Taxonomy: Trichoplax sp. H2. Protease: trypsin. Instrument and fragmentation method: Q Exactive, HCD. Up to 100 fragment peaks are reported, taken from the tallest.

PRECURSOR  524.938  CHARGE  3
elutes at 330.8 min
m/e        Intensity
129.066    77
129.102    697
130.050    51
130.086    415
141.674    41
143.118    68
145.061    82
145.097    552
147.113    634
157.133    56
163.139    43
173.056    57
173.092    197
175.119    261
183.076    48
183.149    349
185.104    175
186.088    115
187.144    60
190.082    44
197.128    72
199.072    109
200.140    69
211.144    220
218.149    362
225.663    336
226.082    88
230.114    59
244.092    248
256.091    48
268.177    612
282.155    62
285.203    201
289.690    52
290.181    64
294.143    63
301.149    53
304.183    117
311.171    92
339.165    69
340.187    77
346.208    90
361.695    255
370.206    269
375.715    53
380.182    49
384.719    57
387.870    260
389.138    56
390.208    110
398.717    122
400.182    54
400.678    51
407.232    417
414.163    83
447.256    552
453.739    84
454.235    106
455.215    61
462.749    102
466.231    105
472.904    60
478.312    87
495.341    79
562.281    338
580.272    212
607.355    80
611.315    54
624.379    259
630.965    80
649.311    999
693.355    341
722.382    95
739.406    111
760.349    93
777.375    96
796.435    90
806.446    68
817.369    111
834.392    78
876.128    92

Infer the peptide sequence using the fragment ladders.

The precursor m/z of 524.938 at charge 3+ translates to a neutral mass of 1571.792 Da.

y series from the C-terminal end, starting value H2O + H+ (19.018):
y1 147.113: +128.095 = K
y2 218.149: +71.036 = A
y3 346.208: +128.059 = Q
y4 447.256: +101.048 = T
y5 562.281: +115.025 = D
y6 649.311: +87.030 = S
y7 777.375: +128.064 = Q
y8 834.392: +57.017 = G
MH+ minus the last y ion: 738.41 = residues left unassigned

b series, read from the N-terminus, starting from a proton (1.007):
b2 285.203: +284.196 = possibly K + R
b4 495.341: +210.138 = possibly L/I + P
b5 624.379: +129.038 = E
b6 739.406: +115.027 = D
b7 796.435: +57.029 = G

So far the sequence reads [284.196 Da][210.138 Da]EDGQSDTQAK, with masses in place of the unread parts.

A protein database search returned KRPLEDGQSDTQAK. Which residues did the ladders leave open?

284.196: KR, 284.196 by calculation
210.138: PL, 210.137 by calculation
The peptide's calculated mass is 1571.790 Da.

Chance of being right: 99%
Assignments: [(147.113, "y1"), (218.149, "y2"), (346.208, "y3"), (447.256, "y4"), (562.281, "y5"), (649.311, "y6"), (777.375, "y7"), (834.392, "y8"), (285.203, "b2"), (495.341, "b4"), (624.379, "b5"), (739.406, "b6"), (370.206, "b6²⁺"), (796.435, "b7"), (398.717, "b7²⁺"), (462.749, "b8²⁺"), (129.102, "y1-H2O"), (130.086, "y1-NH3"), (200.140, "y2-H2O"), (760.349, "y7-NH3"), (380.182, "y7-H2O²⁺"), (817.369, "y8-NH3"), (268.177, "b2-NH3"), (478.312, "b4-NH3"), (607.355, "b5-NH3"), (304.183, "b5-NH3²⁺"), (722.382, "b6-NH3"), (361.695, "b6-NH3²⁺"), (390.208, "b7-NH3²⁺"), (453.739, "b8-H2O²⁺"), (454.235, "b8-NH3²⁺"), (145.061, "int DG-CO"), (173.056, "int DG"), (183.149, "int PL-CO"), (186.088, "int GQ"), (211.144, "int PL"), (230.114, "int TQ"), (301.149, "int TQA"), (340.187, "int PLE"), (455.215, "int PLED")]